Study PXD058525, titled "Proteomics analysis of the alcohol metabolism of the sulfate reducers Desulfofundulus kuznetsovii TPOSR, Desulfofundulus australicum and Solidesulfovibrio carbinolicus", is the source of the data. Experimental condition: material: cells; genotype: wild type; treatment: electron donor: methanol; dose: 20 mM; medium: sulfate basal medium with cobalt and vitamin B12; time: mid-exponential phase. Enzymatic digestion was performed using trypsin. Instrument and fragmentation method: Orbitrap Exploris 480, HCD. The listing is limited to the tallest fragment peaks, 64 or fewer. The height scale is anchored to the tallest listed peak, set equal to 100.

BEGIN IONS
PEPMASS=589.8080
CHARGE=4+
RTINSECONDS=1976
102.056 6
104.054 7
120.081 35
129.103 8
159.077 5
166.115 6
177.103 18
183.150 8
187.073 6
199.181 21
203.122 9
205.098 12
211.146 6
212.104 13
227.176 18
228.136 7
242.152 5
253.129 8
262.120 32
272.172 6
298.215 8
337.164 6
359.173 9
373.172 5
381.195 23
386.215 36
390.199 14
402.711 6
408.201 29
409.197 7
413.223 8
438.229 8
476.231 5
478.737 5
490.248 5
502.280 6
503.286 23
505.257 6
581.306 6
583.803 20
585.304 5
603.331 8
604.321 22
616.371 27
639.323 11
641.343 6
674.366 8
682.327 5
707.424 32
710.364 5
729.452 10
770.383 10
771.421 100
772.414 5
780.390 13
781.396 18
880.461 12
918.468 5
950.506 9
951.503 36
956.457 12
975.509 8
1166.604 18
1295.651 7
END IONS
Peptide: GHAAAPVPNFVEPIWEEHLSR
Match probability: 90%
Runners-up: none in contention
PTMs: none | Calculated monoisotopic mass: 2355.1760 Da | Precursor error: +11.4 ppm | Intensity explained: 26% | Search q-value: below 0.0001 | From protein: Uncharacterized protein (C3Y92_20275, A0A4P6HTT8) | Residues: 403-423
Fragment assignments:
102.056 immonium E
120.081 immonium F
253.129 b6 2+
337.164 b4
359.173 int PNF
390.199 b5-H2O
408.201 b5
478.737 y7 2+
505.257 b6
583.803 y9 2+
585.304 p-H2O 4+
604.321 b7
639.323 y10-H2O 2+
641.343 y5
770.383 y6
956.457 y7
1166.604 y9
1295.651 y10
Likely co-fragmented peptide: GFGFPALAM(+15.99)PR/2 at m/z 590.31, with b2 205.098, b3 262.120, y2 272.172, y4 490.248, y5 603.331, y6 674.366, y7 771.421, y9 975.509